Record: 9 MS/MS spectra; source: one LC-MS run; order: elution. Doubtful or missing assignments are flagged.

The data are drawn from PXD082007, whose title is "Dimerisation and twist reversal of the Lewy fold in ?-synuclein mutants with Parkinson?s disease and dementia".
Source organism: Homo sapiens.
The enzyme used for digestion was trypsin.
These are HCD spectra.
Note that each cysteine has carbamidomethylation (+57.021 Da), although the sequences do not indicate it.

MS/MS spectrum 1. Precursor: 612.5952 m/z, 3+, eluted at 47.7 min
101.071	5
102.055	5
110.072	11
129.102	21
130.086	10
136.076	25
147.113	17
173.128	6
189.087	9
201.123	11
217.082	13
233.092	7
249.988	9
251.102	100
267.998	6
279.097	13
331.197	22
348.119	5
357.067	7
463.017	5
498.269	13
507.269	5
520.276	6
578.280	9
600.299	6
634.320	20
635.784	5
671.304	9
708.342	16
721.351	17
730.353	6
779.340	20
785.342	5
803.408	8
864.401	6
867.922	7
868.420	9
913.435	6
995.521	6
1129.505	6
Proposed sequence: DYSEADGLSERTT[Phospho]PSK (toss-up, 55%) or DYSEADGLS[Phospho]ERTTPSK (long shot, 20%) or DYSEADGLSERT[Phospho]TPSK (long shot, 10%)
Peak labels for the first candidate: 102.06 [imm. E], 129.10 [y1-18], 130.09 [y1-17], 136.08 [imm. Y], 147.11 [y1], 173.13 [internal-LS-28], 189.09 [internal-SE-28], 201.12 [internal-LS], 217.08 [internal-SE], 251.10 [a2], 279.10 [b2], 331.20 [y3], 348.12 [b3-18], 635.78 [y11(2+)], 671.30 [y12(2+)], 730.35 [y14-98(2+)], 779.34 [y14(2+)]

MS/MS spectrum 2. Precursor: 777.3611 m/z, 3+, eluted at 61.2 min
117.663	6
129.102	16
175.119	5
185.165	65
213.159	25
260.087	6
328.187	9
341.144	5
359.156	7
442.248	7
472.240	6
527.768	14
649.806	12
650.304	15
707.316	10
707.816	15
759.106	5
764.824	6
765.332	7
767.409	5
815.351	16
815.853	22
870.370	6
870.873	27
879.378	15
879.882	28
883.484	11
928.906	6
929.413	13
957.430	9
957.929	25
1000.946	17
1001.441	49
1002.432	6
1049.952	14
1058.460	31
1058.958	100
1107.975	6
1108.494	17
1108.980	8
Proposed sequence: IVDSGVQTDDEDATDRSYVSR as its M+2 isotope (near certain, 99%)
Peak labels: 175.12 [y1], 185.17 [a2], 213.16 [b2], 260.09 [internal-DSG], 328.19 [b3], 359.16 [internal-VDSG], 472.24 [b5], 527.77 [y9(2+)], 649.81 [y11(2+)], 650.30 [y11(2+) 13C], 707.32 [y12(2+)], 707.82 [y12(2+) 13C], 764.82 [y13(2+)], 765.33 [y13(2+) 13C], 767.41 [y6], 815.35 [y14(2+)], 815.85 [y14(2+) 13C], 870.37 [y15-18(2+)], 870.87 [y15-17(2+)], 879.38 [y15(2+)], 879.88 [y15(2+) 13C], 928.91 [y16(2+)], 929.41 [y16(2+) 13C], 957.43 [y17(2+)], 957.93 [y17(2+) 13C], 1000.95 [y18(2+)], 1001.44 [y18(2+) 13C], 1049.95 [y19-17(2+)], 1058.46 [y19(2+)], 1058.96 [y19(2+) 13C], 1107.98 [y20(2+)]

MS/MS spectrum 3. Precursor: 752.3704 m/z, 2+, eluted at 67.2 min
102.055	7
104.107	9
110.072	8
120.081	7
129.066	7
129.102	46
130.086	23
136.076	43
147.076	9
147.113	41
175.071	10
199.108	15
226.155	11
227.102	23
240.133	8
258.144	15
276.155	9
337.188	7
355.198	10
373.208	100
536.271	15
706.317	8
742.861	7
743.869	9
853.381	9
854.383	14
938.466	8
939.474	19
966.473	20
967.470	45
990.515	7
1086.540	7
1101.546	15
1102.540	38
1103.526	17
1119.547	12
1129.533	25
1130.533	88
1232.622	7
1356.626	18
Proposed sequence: YERQEFIYPEK as its M+2 isotope (near certain, 99%)
Peak labels: 102.06 [imm. E], 120.08 [imm. F], 129.10 [y1-18], 130.09 [y1-17], 136.08 [imm. Y], 147.11 [y1], 199.11 [internal-PE-28], 227.10 [internal-PE], 258.14 [y2-18], 276.16 [y2], 355.20 [y3-18], 373.21 [y3], 536.27 [y4], 706.32 [b5], 742.86 [parent-17(2+)], 853.38 [b6], 854.38 [b6 13C], 938.47 [a7], 939.47 [a7 13C], 966.47 [b7], 967.47 [b7 13C], 1129.53 [b8], 1130.53 [b8 13C]

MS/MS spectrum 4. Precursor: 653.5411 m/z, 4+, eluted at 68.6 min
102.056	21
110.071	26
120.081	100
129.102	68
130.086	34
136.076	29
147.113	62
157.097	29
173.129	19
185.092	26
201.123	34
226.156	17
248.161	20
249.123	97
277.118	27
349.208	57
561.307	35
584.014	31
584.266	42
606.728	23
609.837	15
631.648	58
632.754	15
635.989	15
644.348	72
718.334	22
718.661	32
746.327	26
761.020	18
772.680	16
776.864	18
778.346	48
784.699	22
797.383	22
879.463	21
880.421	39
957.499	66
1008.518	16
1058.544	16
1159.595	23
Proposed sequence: FEPSSDEHQGGSN[Deamidated]DIEGINREYK as its M+2 isotope (very likely, 90%)
Peak labels: 102.06 [imm. E], 110.07 [imm. H], 120.08 [imm. F], 129.10 [y1-18], 130.09 [y1-17], 136.08 [imm. Y], 147.11 [y1], 249.12 [a2], 277.12 [b2], 561.31 [y9(2+)], 584.01 [y21(4+)], 584.27 [y21(4+) 13C], 776.86 [y14(2+)], 778.35 [y21(3+)], 879.46 [y7], 1008.52 [y8]

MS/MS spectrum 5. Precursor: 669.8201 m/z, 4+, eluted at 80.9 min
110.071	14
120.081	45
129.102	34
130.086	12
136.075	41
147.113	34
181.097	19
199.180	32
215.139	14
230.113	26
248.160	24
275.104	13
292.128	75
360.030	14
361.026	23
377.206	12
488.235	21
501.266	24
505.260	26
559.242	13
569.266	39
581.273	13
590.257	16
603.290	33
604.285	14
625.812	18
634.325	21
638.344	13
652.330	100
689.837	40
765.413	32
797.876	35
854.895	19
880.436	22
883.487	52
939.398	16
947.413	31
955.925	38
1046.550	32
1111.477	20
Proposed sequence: TQLHEERQDIQTDNSDIFQETK as its M+1 isotope (near certain, 99%)
Peak labels: 110.07 [imm. H], 120.08 [imm. F], 129.10 [y1-18], 130.09 [y1-17], 147.11 [y1], 230.11 [b2], 248.16 [y2], 377.21 [y3], 488.24 [y4-17], 505.26 [y4], 569.27 [b9(2+)], 590.26 [y10-17(2+)], 625.81 [b10(2+)], 652.33 [y5], 689.84 [b11(2+)], 765.41 [y6], 797.88 [b13(2+)], 854.90 [b14(2+)], 880.44 [y7], 947.41 [b16-17(2+)], 955.93 [b16(2+)]

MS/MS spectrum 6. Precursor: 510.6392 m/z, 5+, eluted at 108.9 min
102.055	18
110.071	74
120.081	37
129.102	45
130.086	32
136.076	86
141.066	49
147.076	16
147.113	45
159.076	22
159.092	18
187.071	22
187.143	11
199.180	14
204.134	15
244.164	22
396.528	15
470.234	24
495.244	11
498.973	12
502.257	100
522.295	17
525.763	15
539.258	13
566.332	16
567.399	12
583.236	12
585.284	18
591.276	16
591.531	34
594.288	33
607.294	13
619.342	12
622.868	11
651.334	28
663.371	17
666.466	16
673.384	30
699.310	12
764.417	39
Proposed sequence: ADYRYTYDEAIHSVAWHHEGK as its M+1 isotope (very likely, 90%)
Peak labels: 102.06 [imm. E], 110.07 [imm. H], 129.10 [y1-18], 130.09 [y1-17], 136.08 [imm. Y], 147.11 [y1], 159.08 [a2], 159.09 [imm. W], 187.07 [b2], 204.13 [y2], 396.53 [y10(3+)], 470.23 [y4], 525.76 [y9(2+)], 539.26 [y14(3+)], 585.28 [y10-18(2+)], 594.29 [y10(2+)], 607.29 [y5]

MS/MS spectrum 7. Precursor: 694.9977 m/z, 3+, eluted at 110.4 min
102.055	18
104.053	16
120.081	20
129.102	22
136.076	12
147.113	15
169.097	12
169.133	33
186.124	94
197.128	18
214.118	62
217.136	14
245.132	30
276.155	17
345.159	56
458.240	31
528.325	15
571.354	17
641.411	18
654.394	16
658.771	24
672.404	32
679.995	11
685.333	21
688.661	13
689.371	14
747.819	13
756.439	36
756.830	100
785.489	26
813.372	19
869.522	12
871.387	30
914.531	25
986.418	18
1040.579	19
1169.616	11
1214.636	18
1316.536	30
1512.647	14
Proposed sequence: NVMLLPVGSADDGAHSQN[Deamidated]EK (likely, 80%) or NVMLLPVGSADDGAHSQ[Deamidated]NEK (long shot, 5%)
Peak labels for the first candidate: 102.06 [imm. E], 104.05 [imm. M], 129.10 [y1-18], 147.11 [y1], 169.13 [internal-PV-28], 186.12 [a2], 197.13 [internal-PV], 214.12 [b2], 217.14 [internal-ML-28], 245.13 [internal-ML], 276.16 [y2], 345.16 [b3], 458.24 [b4], 658.77 [y13(2+)], 747.82 [y15-18(2+)], 756.83 [y15(2+)], 813.37 [y16(2+)], 871.39 [y8], 986.42 [y9], 1316.54 [y13], 1512.65 [y15]

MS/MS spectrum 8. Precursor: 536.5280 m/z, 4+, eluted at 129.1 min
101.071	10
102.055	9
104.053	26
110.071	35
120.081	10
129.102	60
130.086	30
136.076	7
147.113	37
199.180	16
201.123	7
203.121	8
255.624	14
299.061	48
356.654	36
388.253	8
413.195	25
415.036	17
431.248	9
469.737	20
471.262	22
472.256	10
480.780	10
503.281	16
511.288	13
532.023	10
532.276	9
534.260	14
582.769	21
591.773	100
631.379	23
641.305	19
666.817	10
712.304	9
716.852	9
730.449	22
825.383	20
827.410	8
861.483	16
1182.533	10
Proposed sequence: HTRDSDIIEDVMVKDLQK as its M+1 isotope (near certain, 99%)
Peak labels: 101.07 [imm. Q], 102.06 [imm. E], 104.05 [imm. M], 110.07 [imm. H], 129.10 [y1-18], 130.09 [y1-17], 147.11 [y1], 255.62 [b4(2+)], 356.65 [b6(2+)], 388.25 [y3], 413.20 [b7(2+)], 431.25 [y7(2+)], 469.74 [b8(2+)], 480.78 [y8(2+)], 503.28 [y4], 532.02 [parent-17(4+)], 532.28 [parent-17(4+) 13C], 534.26 [b9(2+)], 582.77 [b10-18(2+)], 591.77 [b10(2+)], 631.38 [y5], 641.31 [b11(2+)], 712.30 [b6], 730.45 [y6], 825.38 [b7], 861.48 [y7], 1182.53 [b10]

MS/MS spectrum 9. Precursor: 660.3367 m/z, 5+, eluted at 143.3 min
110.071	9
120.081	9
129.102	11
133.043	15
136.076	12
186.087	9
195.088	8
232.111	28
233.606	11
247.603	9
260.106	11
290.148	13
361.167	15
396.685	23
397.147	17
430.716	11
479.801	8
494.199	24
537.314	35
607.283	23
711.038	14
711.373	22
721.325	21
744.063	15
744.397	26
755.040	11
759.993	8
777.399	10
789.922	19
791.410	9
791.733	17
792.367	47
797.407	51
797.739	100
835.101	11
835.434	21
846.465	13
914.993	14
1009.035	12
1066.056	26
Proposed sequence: GHDSPINAICVNSTHIFTAADDRTVRIWK as its M+3 isotope (near certain, 99%)
Peak labels: 110.07 [imm. H], 120.08 [imm. F], 129.10 [y1-18], 133.04 [imm. C(cam)], 186.09 [internal-NA], 195.09 [b2], 232.11 [internal-CV-28], 247.60 [b5(2+)], 260.11 [internal-CV], 361.17 [b7(2+)], 396.69 [b8(2+)], 397.15 [b4], 479.80 [y7(2+)], 494.20 [b5], 537.31 [y8(2+)], 607.28 [b6], 711.04 [y18(3+)], 711.37 [y18(3+) 13C], 721.33 [b7], 744.06 [y19(3+)], 744.40 [y19(3+) 13C], 789.92 [y13(2+)], 792.37 [b8], 797.41 [y20(3+)], 797.74 [y20(3+) 13C], 835.10 [y21(3+)], 835.43 [y21(3+) 13C], 846.47 [y14(2+)], 914.99 [y15(2+)], 1009.04 [y17(2+)], 1066.06 [y18(2+)]